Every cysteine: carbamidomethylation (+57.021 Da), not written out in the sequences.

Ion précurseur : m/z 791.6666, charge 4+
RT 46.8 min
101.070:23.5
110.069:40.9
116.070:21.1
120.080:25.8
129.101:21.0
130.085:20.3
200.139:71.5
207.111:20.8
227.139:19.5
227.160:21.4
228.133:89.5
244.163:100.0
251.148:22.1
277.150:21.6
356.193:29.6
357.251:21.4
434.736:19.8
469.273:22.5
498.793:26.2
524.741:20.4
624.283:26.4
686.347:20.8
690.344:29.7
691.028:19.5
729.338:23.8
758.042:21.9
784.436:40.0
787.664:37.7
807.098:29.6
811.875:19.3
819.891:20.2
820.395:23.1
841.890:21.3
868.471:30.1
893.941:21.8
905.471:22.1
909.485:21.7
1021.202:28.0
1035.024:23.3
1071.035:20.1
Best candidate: NLQLDYVDLYLIHFPVSVKPGEEVIPK with a potassium ion in place of a proton (+37.956 Da) (unlocalised) 0.40
Neutral mass: 3162.637 Da
Identified fragments: imm. Q at 101.07 | imm. H at 110.07 | imm. F at 120.08 | y1-H2O at 129.10 | y1-NH3 at 130.09 | a2 at 200.14 | y2-NH3 at 227.14 | b2 at 228.13 | y2 at 244.16 | int IH at 251.15 | b3 at 356.19 | y3 at 357.25 | y8 2+ at 434.74 | b4 at 469.27 | y9 2+ at 498.79 | b6-H2O at 729.34 | b13 2+ at 819.89 | b13 2+ 13C at 820.40 | y8 at 868.47 | b17 2+ at 1035.02

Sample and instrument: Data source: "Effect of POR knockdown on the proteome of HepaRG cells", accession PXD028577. The biological material was derived from Homo sapiens. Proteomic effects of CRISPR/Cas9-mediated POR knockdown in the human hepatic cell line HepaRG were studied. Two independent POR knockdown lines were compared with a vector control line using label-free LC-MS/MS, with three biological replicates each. Enzymatic digestion was performed using trypsin. The mass spectrometer was 6550 iFunnel Q-TOF LC/MS.